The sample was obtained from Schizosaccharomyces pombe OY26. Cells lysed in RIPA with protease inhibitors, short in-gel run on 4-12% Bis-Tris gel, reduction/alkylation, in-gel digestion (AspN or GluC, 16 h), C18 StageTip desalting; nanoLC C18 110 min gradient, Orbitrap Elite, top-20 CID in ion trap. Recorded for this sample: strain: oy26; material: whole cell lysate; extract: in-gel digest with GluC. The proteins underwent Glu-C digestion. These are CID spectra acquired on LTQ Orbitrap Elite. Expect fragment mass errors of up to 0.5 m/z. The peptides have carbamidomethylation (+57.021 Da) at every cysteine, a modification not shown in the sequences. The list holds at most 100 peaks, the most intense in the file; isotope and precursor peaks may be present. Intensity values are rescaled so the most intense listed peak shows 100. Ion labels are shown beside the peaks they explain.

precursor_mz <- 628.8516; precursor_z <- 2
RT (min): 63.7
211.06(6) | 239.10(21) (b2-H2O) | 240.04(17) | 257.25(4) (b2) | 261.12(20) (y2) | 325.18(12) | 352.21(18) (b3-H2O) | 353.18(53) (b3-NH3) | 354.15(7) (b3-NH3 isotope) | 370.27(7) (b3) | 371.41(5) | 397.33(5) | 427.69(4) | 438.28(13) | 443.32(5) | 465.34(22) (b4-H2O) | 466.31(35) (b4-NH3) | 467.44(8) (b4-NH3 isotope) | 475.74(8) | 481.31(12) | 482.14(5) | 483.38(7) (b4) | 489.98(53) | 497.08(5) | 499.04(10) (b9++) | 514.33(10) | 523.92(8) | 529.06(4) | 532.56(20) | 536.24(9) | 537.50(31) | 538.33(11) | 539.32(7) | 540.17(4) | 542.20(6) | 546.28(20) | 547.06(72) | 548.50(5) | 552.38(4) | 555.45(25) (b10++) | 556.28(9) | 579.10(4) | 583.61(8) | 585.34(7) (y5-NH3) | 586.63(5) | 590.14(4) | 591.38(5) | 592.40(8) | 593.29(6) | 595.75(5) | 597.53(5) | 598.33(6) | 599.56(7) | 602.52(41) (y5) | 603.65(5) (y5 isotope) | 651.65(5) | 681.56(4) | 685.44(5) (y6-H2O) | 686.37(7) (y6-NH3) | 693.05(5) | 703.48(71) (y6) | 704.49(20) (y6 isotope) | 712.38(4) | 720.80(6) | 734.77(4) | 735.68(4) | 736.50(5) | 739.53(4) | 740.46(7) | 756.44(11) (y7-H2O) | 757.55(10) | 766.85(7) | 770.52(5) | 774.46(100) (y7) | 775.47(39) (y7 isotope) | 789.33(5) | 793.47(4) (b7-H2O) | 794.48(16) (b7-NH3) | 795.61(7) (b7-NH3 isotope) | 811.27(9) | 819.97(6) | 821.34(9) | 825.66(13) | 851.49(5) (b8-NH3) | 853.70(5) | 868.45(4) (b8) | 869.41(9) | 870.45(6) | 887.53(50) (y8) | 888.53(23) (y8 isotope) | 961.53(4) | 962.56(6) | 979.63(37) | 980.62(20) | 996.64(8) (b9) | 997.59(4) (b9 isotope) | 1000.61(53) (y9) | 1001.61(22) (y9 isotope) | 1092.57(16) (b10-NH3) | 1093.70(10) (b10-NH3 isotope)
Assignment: QQLLATRGQLE - near certain, 99%
Modifications: none
Intensity explained: 55%
Cleavages seen: 8 of 10
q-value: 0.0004
Source protein: Endocytosis protein end4 (end4, Q9P6L5)
Species: Schizosaccharomyces pombe
Observed mass: 1255.689 Da
Residues the ladder does not order: R7-G8